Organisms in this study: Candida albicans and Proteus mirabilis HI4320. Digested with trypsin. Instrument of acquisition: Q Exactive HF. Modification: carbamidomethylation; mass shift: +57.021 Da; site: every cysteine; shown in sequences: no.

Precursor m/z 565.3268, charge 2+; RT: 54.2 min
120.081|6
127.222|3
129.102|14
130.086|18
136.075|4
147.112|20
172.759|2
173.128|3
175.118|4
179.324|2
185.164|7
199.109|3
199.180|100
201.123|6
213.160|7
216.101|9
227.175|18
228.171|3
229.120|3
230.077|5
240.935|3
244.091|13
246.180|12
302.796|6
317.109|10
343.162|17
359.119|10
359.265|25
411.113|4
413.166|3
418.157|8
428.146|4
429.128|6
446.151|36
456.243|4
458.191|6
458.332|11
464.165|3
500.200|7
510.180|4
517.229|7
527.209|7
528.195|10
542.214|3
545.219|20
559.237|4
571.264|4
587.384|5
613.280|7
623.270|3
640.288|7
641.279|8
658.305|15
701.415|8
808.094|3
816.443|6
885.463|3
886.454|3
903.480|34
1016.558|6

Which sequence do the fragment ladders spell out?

The precursor sits at m/z 565.3268 with charge 2+, so the neutral mass is 1128.639 Da.

y ladder, read from the C-terminal end, beginning with water plus a proton (19.018):
y1 147.112: +128.094 = K
y2 246.180: +99.068 = V
y3 359.265: +113.085 = L/I
y4 458.332: +99.067 = V
y6 701.415: +243.083 = a gap that may be D + Q, or E + N, or G + W (this step gives no order)
y7 816.443: +115.028 = D
y8 903.480: +87.037 = S
y9 1016.558: +113.078 = L/I
The whole peptide (MH+) lies 113.09 above the last y ion, matching L/I

From these steps alone: LLSD{243.083}VLVK. L = Leu or Ile.

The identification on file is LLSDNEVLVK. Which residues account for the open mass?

Gap 243.083 -> NE (243.086)
Peptide mass: 1128.639 Da (calculated).

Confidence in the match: almost certain, 99%
Labelled peaks:
129.102	y1-H2O+
130.086	y1-NH3+
147.112	y1+
173.128	LS-CO internal
185.164	VL-CO internal
199.180	a2+
201.123	LS internal
213.160	VL internal
227.175	b2+
228.171	y2-H2O+
229.120	EV internal
230.077	DN internal
244.091	NE internal
246.180	y2+
317.109	SDN internal
343.162	NEV internal
359.119	DNE internal
359.265	y3+
446.151	SDNE internal
456.243	NEVL internal
458.332	y4+
701.415	y6+
816.443	y7+
885.463	y8-H2O+
886.454	y8-NH3+
903.480	y8+
1016.558	y9+